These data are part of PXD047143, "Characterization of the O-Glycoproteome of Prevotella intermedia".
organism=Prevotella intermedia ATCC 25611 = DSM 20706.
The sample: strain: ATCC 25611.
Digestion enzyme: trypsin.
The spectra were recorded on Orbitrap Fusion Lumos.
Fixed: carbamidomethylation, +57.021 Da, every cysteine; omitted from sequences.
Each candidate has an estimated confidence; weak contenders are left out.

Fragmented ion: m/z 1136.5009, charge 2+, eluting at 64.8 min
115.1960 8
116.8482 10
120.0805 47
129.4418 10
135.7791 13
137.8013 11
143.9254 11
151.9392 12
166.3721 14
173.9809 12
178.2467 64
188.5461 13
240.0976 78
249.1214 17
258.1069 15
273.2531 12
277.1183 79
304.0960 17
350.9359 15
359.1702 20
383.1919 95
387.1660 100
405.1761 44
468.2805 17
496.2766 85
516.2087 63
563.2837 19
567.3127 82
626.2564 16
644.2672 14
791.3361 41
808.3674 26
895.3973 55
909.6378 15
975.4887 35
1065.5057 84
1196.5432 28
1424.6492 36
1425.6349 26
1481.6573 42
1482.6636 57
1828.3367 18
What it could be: no confident match
Neutral mass: 2270.987 Da